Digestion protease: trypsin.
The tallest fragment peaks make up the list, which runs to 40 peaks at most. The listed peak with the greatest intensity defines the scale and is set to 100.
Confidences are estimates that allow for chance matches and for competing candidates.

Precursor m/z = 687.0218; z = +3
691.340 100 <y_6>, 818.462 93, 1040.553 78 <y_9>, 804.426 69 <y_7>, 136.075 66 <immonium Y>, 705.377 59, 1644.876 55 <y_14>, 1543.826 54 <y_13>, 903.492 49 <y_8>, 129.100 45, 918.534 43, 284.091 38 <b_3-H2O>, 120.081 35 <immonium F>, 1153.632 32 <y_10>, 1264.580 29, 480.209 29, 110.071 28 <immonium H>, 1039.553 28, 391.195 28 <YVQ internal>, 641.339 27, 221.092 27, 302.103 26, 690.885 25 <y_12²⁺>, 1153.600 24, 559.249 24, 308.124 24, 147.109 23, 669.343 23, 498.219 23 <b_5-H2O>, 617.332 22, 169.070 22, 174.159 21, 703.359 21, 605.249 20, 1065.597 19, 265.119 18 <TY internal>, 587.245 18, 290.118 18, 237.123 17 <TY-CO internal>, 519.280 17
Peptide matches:
* EGDLTYVQIHVLPENGFK (high, 99%)
Elemental formula: C94H143N23O29 | Theoretical neutral mass: 2058.0422 Da | Precursor mass error: +0.7 ppm | Matched intensity: 50% | Bond coverage: 8 of 17 | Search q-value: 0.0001 | Observed mass: 2058.044 Da | Order not fixed by the main ion series: E1-L4, V7-Q8, P13-K18